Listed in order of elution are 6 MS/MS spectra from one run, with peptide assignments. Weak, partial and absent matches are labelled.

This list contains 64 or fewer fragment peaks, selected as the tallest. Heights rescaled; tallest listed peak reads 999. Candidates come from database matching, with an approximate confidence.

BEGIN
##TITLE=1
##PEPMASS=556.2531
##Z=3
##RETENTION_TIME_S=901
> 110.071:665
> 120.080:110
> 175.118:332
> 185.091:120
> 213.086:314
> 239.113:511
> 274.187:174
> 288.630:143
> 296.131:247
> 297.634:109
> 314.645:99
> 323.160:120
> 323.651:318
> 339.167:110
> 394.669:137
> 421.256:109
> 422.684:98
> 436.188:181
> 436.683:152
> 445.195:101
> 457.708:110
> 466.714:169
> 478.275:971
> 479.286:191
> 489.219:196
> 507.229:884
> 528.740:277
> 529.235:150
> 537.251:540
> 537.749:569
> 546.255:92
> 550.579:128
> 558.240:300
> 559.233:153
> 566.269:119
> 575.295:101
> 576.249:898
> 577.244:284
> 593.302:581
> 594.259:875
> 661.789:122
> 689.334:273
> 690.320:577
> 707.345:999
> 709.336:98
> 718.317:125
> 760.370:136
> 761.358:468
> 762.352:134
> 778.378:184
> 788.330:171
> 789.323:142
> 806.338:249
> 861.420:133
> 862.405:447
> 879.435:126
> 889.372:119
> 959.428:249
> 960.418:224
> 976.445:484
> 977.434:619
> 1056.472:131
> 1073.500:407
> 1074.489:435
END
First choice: HTGPNSPDT[Dehydrated]ANDGFVR
Confidence: toss-up, 50%
Next best: HTGPNSPD[Dehydrated]TANDGFVR [toss-up, 40%]
These differ only in where the modification sits.
Ion assignments (top candidate): [(110.071, "imm H"), (120.080, "imm F"), (175.118, "y(1)"), (185.091, "internal SP"), (213.086, "internal PD"), (239.113, "b(2)"), (274.187, "y(2)"), (288.630, "b(6)-H2O^2"), (296.131, "b(3)"), (297.634, "b(6)^2"), (394.669, "b(8)-H2O^2"), (421.256, "y(3)"), (436.188, "b(9)-H2O^2"), (436.683, "b(9)-NH3^2"), (445.195, "b(9)^2"), (478.275, "y(4)"), (489.219, "b(5)-H2O"), (507.229, "b(5)"), (528.740, "y(10)-NH3^2"), (537.251, "y(10)^2"), (537.749, "y(10)^2 13C"), (550.579, "p-NH3^3"), (566.269, "a(6)"), (575.295, "y(5)-H2O"), (576.249, "b(6)-H2O"), (593.302, "y(5)"), (594.259, "b(6)"), (689.334, "y(6)-H2O"), (690.320, "y(6)-NH3"), (707.345, "y(6)"), (760.370, "y(7)-H2O"), (761.358, "y(7)-NH3"), (778.378, "y(7)"), (788.330, "b(8)-H2O"), (806.338, "b(8)"), (861.420, "y(8)"), (889.372, "b(9)"), (959.428, "y(9)-NH3"), (960.418, "b(10)"), (976.445, "y(9)"), (1056.472, "y(10)-NH3"), (1073.500, "y(10)")]

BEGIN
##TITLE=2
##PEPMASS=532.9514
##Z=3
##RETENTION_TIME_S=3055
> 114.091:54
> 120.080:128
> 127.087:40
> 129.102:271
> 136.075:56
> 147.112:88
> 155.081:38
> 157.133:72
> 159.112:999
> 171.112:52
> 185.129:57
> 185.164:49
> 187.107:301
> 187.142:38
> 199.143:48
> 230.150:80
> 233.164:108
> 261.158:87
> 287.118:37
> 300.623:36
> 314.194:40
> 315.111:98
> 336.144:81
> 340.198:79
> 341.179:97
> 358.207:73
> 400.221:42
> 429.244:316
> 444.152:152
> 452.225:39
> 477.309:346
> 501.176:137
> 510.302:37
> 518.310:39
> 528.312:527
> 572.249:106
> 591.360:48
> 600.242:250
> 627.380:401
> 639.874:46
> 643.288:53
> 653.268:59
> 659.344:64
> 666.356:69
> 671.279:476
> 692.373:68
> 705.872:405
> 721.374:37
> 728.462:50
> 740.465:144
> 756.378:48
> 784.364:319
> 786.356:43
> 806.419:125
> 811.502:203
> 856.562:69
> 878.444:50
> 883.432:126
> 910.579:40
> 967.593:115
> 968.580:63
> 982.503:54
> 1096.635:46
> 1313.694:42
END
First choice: SVPGC[Carbamidomethyl]EGVALVVAQT[Dehydrated]K
Confidence: very likely, 90%
Next best: -
Mods: carbamidomethylation on C5 and dehydration on T15; Matched intensity: 63%; From protein: IgGFc-binding protein (FCGBP, Q9Y6R7); Protein's organism: Homo sapiens; Residues whose order the peaks leave open: S1-V2
Ion assignments: [(127.087, "internal PG-CO"), (129.102, "y(1)-H2O"), (147.112, "y(1)"), (155.081, "internal PG"), (157.133, "internal AL-CO"), (159.112, "a(2)"), (171.112, "internal VA"), (185.129, "internal AL"), (187.107, "b(2)"), (199.143, "internal VV"), (230.150, "y(2)"), (314.194, "y(6)^2"), (315.111, "internal PGC[Carbamidomethyl]"), (340.198, "y(3)-H2O"), (341.179, "b(4)"), (358.207, "y(3)"), (429.244, "y(4)"), (444.152, "internal PGC[Carbamidomethyl]E"), (501.176, "internal PGC[Carbamidomethyl]EG"), (510.302, "y(5)-H2O"), (528.312, "y(5)"), (600.242, "internal PGC[Carbamidomethyl]EGV"), (627.380, "y(6)"), (705.872, "y(14)^2"), (740.465, "y(7)"), (811.502, "y(8)"), (910.579, "y(9)"), (967.593, "y(10)"), (1096.635, "y(11)"), (1313.694, "y(13)")]

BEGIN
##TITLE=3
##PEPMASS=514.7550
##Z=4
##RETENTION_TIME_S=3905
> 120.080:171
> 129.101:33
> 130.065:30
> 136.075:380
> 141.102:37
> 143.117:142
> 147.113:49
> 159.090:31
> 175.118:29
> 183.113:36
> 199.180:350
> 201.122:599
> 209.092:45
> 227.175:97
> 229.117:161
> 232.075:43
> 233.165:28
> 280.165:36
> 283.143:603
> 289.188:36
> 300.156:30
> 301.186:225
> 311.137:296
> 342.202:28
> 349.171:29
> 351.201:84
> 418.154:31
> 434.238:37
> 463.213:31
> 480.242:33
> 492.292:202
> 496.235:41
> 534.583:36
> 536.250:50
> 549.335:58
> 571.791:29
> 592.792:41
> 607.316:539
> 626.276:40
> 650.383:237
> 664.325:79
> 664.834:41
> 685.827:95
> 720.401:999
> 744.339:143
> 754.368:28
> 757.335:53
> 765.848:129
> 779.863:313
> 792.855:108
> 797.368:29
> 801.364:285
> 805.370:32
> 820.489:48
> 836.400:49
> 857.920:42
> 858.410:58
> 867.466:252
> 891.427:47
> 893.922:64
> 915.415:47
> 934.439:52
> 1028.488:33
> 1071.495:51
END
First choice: LLDIAC[Carbamidomethyl]WIHHK[Carbamyl]YNSDK
Confidence: likely, 75%
Next best: -
Ion assignments: [(129.101, "y(1)-H2O"), (136.075, "imm Y"), (147.113, "y(1)"), (159.090, "imm W"), (199.180, "a(2)"), (227.175, "b(2)"), (300.156, "internal DIA"), (342.202, "b(3)"), (349.171, "y(3)"), (418.154, "internal AC[Carbamidomethyl]W"), (463.213, "y(4)"), (534.583, "y(12)^3"), (536.250, "y(8)^2"), (592.792, "y(9)^2"), (626.276, "y(5)"), (685.827, "y(10)^2"), (757.335, "y(11)-NH3^2"), (765.848, "y(11)^2"), (792.855, "y(12)-NH3^2"), (797.368, "y(6)"), (801.364, "y(12)^2"), (857.920, "y(13)^2"), (915.415, "y(14)^2"), (934.439, "y(7)"), (1071.495, "y(8)")]

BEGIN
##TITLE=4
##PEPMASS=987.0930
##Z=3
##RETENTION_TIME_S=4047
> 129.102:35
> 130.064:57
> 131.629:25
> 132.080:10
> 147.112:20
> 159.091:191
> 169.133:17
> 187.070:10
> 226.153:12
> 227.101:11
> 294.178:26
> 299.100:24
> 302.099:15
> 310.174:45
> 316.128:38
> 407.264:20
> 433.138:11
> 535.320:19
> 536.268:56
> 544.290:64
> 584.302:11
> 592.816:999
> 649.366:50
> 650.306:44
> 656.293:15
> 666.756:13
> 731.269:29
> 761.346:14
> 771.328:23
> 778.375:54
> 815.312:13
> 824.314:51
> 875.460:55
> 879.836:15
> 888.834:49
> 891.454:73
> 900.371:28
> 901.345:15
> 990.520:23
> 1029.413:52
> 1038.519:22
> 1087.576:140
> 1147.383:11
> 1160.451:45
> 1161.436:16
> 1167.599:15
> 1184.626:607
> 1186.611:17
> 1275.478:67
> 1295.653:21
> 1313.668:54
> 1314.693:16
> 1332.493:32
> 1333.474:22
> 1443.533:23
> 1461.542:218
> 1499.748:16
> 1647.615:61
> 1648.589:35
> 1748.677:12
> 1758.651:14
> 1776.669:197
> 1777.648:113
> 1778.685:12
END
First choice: none found

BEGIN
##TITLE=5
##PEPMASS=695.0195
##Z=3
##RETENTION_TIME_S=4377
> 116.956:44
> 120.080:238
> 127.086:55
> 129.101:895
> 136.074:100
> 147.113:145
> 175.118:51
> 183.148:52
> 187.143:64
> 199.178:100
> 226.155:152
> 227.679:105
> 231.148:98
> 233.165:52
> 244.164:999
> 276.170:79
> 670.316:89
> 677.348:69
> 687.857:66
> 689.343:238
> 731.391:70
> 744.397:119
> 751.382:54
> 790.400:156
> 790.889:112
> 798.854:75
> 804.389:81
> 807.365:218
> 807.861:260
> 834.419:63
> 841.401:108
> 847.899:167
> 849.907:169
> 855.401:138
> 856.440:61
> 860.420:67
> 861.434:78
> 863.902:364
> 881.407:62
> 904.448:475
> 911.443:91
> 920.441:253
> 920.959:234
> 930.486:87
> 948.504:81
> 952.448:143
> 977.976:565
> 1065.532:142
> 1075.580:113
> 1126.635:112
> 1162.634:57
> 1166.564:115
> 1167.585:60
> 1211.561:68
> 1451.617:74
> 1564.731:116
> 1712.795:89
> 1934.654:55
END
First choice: KFLDGNELTLADC[Carbamidomethyl]NLLPK and a sodium ion in place of a proton (+21.982 Da), position not fixed by the fragments
Confidence: very likely, 90%
Next best: -
From protein: Chloride intracellular channel protein 1 (CLIC1, O00299); Protein's organism: Homo sapiens
Ion assignments: [(120.080, "imm F"), (129.101, "y(1)-H2O"), (147.113, "y(1)"), (226.155, "y(2)-H2O"), (244.164, "y(2)"), (276.170, "b(2)"), (670.316, "b(12)^2"), (689.343, "p-NH3^3"), (744.397, "y(6)"), (790.400, "y(14)^2"), (798.854, "b(14)-NH3^2"), (804.389, "b(7)"), (807.365, "b(14)^2"), (807.861, "b(14)^2 13C"), (847.899, "y(15)^2"), (855.401, "b(15)-NH3^2"), (863.902, "b(15)^2"), (881.407, "y(7)"), (904.448, "y(16)^2"), (911.443, "b(16)-H2O^2"), (920.441, "b(16)^2"), (952.448, "y(8)"), (977.976, "y(17)^2"), (1065.532, "y(9)"), (1166.564, "y(10)")]

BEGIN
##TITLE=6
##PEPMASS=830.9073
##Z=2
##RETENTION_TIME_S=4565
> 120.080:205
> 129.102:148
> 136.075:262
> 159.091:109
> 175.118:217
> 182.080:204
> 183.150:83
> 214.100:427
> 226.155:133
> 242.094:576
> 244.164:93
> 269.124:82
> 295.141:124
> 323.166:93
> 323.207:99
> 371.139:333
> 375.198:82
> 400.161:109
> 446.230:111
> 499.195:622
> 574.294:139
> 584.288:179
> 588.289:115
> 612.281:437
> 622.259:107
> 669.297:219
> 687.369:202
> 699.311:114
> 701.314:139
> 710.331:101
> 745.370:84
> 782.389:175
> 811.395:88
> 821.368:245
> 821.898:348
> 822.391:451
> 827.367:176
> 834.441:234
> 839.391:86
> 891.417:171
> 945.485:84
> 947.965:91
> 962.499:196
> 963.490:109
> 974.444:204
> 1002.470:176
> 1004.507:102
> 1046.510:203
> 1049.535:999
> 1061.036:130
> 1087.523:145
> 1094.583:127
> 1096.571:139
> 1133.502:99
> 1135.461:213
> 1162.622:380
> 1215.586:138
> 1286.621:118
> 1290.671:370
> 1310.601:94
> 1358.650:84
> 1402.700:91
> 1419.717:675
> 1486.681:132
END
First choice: QME[Dehydrated]QISQFLQAAER
Confidence: long shot, 30%
Next best: -
Ion assignments: [(120.080, "imm F"), (175.118, "y(1)"), (242.094, "b(2)-H2O"), (371.139, "b(3)"), (375.198, "y(3)"), (446.230, "y(4)"), (499.195, "b(4)"), (574.294, "y(5)"), (584.288, "a(5)"), (612.281, "b(5)"), (687.369, "y(6)"), (699.311, "b(6)"), (821.898, "p-H2O^2"), (822.391, "p-NH3^2"), (827.367, "b(7)"), (834.441, "y(7)"), (945.485, "y(8)-NH3"), (962.499, "y(8)"), (974.444, "b(8)"), (1049.535, "y(9)"), (1087.523, "b(9)"), (1162.622, "y(10)"), (1215.586, "b(10)"), (1286.621, "b(11)"), (1290.671, "y(11)"), (1486.681, "b(13)")]

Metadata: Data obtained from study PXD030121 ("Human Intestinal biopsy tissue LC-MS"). Origin (species): Homo sapiens. Recorded for this sample: material: colon biopsy tissue; clinical group: severe ulcerative colitis; treatment: none (no infliximab history). Proteolysis was carried out with trypsin. MS/MS on Orbitrap Exploris 480, fragmentation by HCD.